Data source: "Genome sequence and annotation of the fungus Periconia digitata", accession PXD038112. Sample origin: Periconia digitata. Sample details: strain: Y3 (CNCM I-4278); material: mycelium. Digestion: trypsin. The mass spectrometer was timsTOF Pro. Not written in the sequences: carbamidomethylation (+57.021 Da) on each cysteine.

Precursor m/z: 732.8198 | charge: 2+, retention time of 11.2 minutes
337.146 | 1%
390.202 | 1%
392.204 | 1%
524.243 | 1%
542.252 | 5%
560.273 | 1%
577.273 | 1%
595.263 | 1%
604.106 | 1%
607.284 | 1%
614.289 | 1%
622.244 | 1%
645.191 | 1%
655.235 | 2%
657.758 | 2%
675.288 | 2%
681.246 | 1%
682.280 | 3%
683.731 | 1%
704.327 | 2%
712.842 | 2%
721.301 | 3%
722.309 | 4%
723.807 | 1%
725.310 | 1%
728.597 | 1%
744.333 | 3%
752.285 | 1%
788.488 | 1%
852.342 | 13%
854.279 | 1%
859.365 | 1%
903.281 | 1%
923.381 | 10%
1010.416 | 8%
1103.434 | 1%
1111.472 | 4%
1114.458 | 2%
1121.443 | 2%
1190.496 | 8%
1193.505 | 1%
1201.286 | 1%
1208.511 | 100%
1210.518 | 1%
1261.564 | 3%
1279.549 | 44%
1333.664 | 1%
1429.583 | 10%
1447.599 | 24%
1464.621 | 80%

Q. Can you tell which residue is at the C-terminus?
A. Arginine, written R.

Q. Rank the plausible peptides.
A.
#1 GQAPTSAMDESTGGR 0.99

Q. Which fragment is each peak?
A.
  390.202 y4
  721.301 y7
  852.342 y8
  923.381 y9
  1010.416 y10
  1111.472 y11
  1208.511 y12
  1279.549 y13
  542.252 b6
  744.333 b8
  859.365 b9
  1190.496 y12-H2O
  1261.564 y13-H2O
  337.146 b4-NH3
  524.243 b6-H2O
  723.807 precursor-H2O 2+
  1464.621 precursor

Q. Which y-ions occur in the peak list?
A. y4, y7, y8, y9, y10, y11, y12 and y13.

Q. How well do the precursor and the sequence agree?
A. The theoretical value, m/z 732.8228, yields a relative error of -4.1 ppm.

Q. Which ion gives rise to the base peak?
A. The ion y12 gives the peak at m/z 1208.511; it corresponds to the last 12 residues (PTSAMDESTGGR), charge 1+.